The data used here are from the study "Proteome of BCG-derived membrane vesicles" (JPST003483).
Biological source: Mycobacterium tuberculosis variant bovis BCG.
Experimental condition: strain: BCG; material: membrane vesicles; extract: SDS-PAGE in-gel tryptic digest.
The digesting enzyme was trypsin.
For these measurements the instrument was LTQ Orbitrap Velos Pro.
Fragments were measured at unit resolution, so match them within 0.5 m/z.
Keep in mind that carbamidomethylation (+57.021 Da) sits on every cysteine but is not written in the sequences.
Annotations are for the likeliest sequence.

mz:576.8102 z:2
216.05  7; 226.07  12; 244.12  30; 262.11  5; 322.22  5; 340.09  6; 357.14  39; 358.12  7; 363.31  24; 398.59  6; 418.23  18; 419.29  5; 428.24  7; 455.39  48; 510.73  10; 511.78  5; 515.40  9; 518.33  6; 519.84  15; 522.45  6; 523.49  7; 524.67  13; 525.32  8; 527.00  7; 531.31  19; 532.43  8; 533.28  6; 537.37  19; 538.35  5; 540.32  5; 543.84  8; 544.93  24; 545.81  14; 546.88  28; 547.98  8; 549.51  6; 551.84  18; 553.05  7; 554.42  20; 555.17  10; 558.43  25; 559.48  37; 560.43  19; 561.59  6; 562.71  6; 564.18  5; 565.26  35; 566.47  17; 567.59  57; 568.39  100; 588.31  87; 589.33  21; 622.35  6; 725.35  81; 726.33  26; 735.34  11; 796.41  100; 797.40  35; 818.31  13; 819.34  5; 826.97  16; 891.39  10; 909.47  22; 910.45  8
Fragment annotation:
m/z 262.11: y2
m/z 418.23: y4
m/z 531.31: y5
m/z 588.31: y6
m/z 725.35: y7
m/z 363.31: y7^2
m/z 796.41: y8
m/z 909.47: y9
m/z 455.39: y9^2
m/z 519.84: y10^2
m/z 244.12: b2
m/z 357.14: b3
m/z 428.24: b4
m/z 565.26: b5
m/z 622.35: b6
m/z 735.34: b7
m/z 891.39: b9
m/z 226.07: b2-H2O
m/z 340.09: b3-NH3
m/z 216.05: a2
m/z 567.59: p-H2O^2
m/z 358.12: b3+i
m/z 419.29: y4+i
m/z 532.43: y5+i
m/z 589.33: y6+i
m/z 726.33: y7+i
m/z 797.40: y8+i
m/z 910.45: y9+i
Sequence: NEIAHGLGVSR
Confidence in the match: 99%
Also possible: -
Modifications: none | Formula: C48H81N17O16 | Calculated monoisotopic mass: 1151.6047 Da | Intensity explained: 60% | Cleavages seen: 8 of 10 | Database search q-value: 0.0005